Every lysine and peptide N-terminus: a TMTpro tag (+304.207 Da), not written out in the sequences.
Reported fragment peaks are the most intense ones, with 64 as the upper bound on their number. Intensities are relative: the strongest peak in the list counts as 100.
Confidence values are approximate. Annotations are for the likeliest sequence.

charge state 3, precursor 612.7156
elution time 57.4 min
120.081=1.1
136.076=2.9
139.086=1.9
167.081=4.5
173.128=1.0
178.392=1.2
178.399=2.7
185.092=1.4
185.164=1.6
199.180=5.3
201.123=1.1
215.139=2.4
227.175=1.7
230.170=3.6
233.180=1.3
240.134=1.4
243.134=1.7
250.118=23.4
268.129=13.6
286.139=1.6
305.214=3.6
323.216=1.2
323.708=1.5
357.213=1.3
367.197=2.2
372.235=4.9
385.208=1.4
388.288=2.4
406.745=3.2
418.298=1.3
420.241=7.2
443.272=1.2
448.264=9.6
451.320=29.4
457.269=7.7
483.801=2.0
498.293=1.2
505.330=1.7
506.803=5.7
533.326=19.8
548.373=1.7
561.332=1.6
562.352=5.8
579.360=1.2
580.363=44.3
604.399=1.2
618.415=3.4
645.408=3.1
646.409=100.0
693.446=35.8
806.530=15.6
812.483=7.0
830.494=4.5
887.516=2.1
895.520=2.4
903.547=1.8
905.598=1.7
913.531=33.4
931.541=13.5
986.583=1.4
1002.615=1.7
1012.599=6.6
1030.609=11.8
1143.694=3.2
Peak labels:
internal PS-H2O 167.081
internal TV-CO 173.128
internal PS 185.092
internal IL-CO 199.180
internal TV 201.123
internal IE-CO 215.139
internal IL 227.175
internal IE 243.134
internal PST-H2O 268.129
internal PST 286.139
whole tag 305.214
internal PSTV 385.208
b(1) 420.241
y(1) 451.320
internal PSTVI 498.293
a(2) 505.330
b(2) 533.326
y(2)-H2O 562.352
y(2) 580.363
a(3) 618.415
b(3) 646.409
y(3) 693.446
y(4) 806.530
b(5)-H2O 812.483
b(5) 830.494
a(6) 903.547
y(5) 905.598
b(6)-H2O 913.531
b(6) 931.541
a(7) 1002.615
b(7)-H2O 1012.599
b(7) 1030.609
b(8) 1143.694
Interpretation: DILPSTVIIEK
Estimated confidence: near certain, 99%
Modified residues: only the fixed ones | Precursor mass error: -0.8 ppm | Bonds covered: 9 of 10 | Protein: rRNA-processing protein EFG1 (EFG1, Q3E705) | Residues: 45-55 | Organism: Saccharomyces cerevisiae | Order not fixed by the main ion series: P4-S5

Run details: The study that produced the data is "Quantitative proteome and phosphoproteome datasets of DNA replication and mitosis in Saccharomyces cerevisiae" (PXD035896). The biological source of the sample is Saccharomyces cerevisiae. Conditions of this sample: strain: W303; material: cells; genotype: wild type; medium: YEPD (yeast extract, peptone, glucose); method: TMT isobaric labelling. The enzyme used for digestion was trypsin. These are HCD spectra.